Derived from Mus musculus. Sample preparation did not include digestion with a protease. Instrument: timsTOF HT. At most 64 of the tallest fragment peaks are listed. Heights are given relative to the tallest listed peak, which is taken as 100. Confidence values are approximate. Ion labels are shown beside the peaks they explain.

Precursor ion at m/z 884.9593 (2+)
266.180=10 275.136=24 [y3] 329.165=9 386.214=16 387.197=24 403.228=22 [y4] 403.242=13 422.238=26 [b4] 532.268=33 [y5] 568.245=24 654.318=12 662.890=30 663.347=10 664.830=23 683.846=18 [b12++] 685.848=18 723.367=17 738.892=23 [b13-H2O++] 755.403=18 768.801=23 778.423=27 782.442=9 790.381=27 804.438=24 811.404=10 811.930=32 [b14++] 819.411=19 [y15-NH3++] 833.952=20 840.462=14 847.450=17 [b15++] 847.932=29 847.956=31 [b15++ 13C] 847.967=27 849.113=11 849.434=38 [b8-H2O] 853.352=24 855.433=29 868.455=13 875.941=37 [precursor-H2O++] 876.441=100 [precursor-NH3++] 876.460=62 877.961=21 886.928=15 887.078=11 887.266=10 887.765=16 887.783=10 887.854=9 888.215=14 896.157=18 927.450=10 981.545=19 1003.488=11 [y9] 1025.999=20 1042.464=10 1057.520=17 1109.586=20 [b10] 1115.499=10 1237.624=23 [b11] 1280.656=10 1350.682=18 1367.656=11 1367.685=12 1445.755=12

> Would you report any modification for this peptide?
No reportable modification.

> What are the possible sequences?
NPLPSKETIEQEKQAG
Confidence: 95%

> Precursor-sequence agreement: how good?
The computed m/z is 884.9574; the error is therefore +2.1 ppm.

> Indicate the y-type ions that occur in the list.
y3, y4, y5 and y9.